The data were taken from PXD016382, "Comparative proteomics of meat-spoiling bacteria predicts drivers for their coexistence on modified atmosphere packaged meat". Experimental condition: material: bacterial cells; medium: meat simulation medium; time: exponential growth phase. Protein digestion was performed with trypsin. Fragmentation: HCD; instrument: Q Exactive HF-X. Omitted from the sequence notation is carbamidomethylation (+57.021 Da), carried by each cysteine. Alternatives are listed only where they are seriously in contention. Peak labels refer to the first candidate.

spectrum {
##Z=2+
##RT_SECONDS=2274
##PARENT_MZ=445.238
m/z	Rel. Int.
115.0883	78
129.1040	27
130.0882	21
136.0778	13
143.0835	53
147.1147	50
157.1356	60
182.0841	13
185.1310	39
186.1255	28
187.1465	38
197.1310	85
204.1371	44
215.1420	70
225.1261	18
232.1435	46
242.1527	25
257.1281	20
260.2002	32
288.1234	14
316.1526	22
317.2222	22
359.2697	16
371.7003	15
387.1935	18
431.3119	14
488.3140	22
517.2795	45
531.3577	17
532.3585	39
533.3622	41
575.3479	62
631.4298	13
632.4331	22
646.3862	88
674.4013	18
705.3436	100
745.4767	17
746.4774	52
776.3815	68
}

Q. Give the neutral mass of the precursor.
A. It comes to 888.461 Da, via (m/z − 1.00728) × 2.

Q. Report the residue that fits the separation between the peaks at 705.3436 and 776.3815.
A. Gap of 71.0379 observed, consistent with residue mass 71.0371 for alanine (A).

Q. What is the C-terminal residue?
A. Arginine, written R.

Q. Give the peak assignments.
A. y2 +GR at 232.1435, y5 +GLD at 517.2795, y7 +GM at 705.3436, y8 +A at 776.3815, b2 +IA at 185.1310, b3 +G at 242.1527, y6-NH3²⁺ at 316.1526, a2 at 157.1356

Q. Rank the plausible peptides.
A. IAGMGLDGR, probability 99%

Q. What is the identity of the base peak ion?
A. m/z 705.3436 is assigned as y7, that is, the last 7 residues (GMGLDGR), charge 1+.

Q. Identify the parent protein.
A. Formate acetyltransferase (pflB, A0AAW8RFT6, Carnobacterium divergens), residues 327 to 335 (shared; other genes: 1).

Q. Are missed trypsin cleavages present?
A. No, none.